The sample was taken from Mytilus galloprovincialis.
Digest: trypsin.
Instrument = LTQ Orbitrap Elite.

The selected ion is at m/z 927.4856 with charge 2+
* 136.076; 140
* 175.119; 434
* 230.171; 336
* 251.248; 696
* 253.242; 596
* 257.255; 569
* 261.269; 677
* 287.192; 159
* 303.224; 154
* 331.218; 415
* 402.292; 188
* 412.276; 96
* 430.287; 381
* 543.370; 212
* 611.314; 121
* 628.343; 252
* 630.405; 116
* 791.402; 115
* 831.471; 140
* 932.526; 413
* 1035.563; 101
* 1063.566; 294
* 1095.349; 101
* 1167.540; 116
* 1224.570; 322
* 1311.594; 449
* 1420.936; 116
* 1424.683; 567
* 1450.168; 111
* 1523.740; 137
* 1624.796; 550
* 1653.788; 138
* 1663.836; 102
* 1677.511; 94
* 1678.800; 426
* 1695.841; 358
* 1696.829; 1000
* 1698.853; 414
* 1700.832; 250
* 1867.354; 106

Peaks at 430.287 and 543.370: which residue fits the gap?
Gap 113.083: leucine or isoleucine (L/I), residue mass 113.084.

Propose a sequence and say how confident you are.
{"(tmt)-TVLSGGSTMYPGIADR": "almost certain, 99%"}

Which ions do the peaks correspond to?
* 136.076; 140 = immonium Y
* 175.119; 434 = y1
* 230.171; 336 = whole tag
* 251.248; 696 = ?
* 253.242; 596 = ?
* 257.255; 569 = ?
* 261.269; 677 = ?
* 287.192; 159 = ?
* 303.224; 154 = a1
* 331.218; 415 = b1
* 402.292; 188 = a2
* 412.276; 96 = b2-H2O
* 430.287; 381 = b2
* 543.370; 212 = b3
* 611.314; 121 = y6-NH3
* 628.343; 252 = y6
* 630.405; 116 = b4
* 791.402; 115 = y7
* 831.471; 140 = b7
* 932.526; 413 = b8
* 1035.563; 101 = a9
* 1063.566; 294 = b9
* 1095.349; 101 = ?
* 1167.540; 116 = y11
* 1224.570; 322 = y12
* 1311.594; 449 = y13
* 1420.936; 116 = ?
* 1424.683; 567 = y14
* 1450.168; 111 = ?
* 1523.740; 137 = y15
* 1624.796; 550 = ?
* 1653.788; 138 = ?
* 1663.836; 102 = ?
* 1677.511; 94 = ?
* 1678.800; 426 = ?
* 1695.841; 358 = ?
* 1696.829; 1000 = ?
* 1698.853; 414 = ?
* 1700.832; 250 = ?
* 1867.354; 106 = ?

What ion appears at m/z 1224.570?
The signal at m/z 1224.570 corresponds to y12, namely the last 12 residues (GGSTMYPGIADR), charge 1+.

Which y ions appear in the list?
y1, y6, y7, y11, y12, y13, y14 and y15.

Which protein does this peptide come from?
Actin (MGAL_10B092169A, A0A8B6GYR0), residues 298 to 313 (shared; other genes: 4).

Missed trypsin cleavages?
It has none.